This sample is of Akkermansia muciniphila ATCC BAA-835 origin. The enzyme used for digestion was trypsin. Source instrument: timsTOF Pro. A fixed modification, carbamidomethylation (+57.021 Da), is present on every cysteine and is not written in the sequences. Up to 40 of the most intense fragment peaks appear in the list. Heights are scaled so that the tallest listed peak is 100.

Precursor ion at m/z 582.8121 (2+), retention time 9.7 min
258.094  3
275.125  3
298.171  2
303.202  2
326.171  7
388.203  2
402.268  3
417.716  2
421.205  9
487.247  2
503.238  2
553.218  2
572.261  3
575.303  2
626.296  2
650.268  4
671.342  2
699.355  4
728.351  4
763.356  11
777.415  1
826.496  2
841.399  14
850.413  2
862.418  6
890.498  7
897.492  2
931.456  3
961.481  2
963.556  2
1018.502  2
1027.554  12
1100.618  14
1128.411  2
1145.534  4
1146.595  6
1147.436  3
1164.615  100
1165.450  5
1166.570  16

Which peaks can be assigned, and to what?
b2 = 275.13, y3 = 303.20, b3 = 388.20, y4 = 402.27, b4 = 503.24, b5 = 650.27, b6-CH4SO = 699.36, b6 = 763.36, y7 = 777.42, y8-CH4SO = 826.50, b7 = 862.42, y8 = 890.50, b8-CH4SO = 897.49, b8 = 961.48, y9-CH4SO = 963.56, b9 = 1018.50, y9 = 1027.55, precursor = 1164.62

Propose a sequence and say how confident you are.
HHIDM(ox)IVVGK
Reliability: confident, 99%
Runners-up: none

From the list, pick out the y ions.
y3, y4, y7, y8 and y9.

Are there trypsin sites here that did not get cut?
None present.